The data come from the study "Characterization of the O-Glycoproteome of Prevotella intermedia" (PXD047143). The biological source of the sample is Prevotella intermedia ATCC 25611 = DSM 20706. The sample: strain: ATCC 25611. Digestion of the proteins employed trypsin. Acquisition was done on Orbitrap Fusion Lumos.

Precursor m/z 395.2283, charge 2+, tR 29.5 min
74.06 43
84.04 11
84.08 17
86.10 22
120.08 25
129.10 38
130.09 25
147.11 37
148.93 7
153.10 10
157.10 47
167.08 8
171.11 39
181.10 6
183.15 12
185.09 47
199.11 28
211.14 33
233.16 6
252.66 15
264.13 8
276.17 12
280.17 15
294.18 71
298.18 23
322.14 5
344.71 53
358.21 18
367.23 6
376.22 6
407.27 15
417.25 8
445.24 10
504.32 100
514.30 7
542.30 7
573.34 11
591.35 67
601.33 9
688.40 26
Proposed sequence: TPSPLFK 99%
PTMs: none
Chemical formula: C38H60N8O10
Matched intensity: 91%
Order taken from the database: none
Interpreted peaks:
  504.32 y4
  294.18 y2
  591.35 y5
  344.71 y6++
  185.09 internal-PS
  157.10 internal-PS-CO
  74.06 a1
  171.11 a2
  129.10 y1-H2O
  147.11 y1
  211.14 internal-PL
  199.11 b2
  688.40 y6
  120.08 imm(F)
  130.09 y1-NH3
  298.18 internal-SPL
  86.10 imm(L/I)
  358.21 internal-PLF
  84.08 imm(K-NH3)
  407.27 y3
  280.17 internal-SPL-H2O
  252.66 y4++
  183.15 internal-PL-CO
  276.17 y2-H2O
  573.34 y5-H2O
  445.24 internal-SPLF
  167.08 internal-PS-H2O
  542.30 internal-PSPLF
  181.10 b2-H2O